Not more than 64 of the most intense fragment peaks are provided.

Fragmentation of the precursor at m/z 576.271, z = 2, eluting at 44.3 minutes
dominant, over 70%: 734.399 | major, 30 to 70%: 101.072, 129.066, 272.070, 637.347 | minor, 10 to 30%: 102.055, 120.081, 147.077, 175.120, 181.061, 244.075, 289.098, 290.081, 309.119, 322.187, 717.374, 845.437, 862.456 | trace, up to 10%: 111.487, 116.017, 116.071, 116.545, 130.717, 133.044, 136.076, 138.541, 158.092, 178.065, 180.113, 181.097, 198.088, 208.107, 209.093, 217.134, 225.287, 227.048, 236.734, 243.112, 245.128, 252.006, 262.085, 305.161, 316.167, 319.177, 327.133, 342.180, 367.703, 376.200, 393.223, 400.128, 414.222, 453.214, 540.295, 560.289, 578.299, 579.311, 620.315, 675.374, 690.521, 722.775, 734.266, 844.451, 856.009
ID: EC[+57.0215]QPPFAFR
Certainty: confident, 99%
Cleavages seen: 7 of 8; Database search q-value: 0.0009; Precursor neutral mass: 1150.527 Da
Annotated peaks:
101.072 imm Q
102.055 a1+
120.081 imm F
133.044 imm C(cam)
158.092 y1-NH3+
175.120 y1+
217.134 int PF-CO
245.128 int PF
262.085 a2+
272.070 b2-H2O+
289.098 int C[+57.0215]Q
290.081 b2+
305.161 y2-NH3+
316.167 int PFA
319.177 y5++
322.187 y2+
342.180 int PPF
367.703 y6++
376.200 y3-NH3+
393.223 y3+
400.128 b3-H2O+
540.295 y4+
560.289 int PPFAF
620.315 y5-NH3+
637.347 y5+
717.374 y6-NH3+
734.399 y6+
845.437 y7-NH3+
862.456 y7+

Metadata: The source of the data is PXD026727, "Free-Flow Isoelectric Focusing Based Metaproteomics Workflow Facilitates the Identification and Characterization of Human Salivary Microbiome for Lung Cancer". Saliva pellets cleaned by differential centrifugation and 5 µm filtration, FFIEF fractionated into 8 pooled fractions, SDS/urea lysis, FASP trypsin digestion; EASY-nLC 1000 with Q Exactive Plus, 120 min gradient, positive mode, top-20 DDA. Proteolysis: trypsin. Acquisition: HCD on Q Exactive Plus.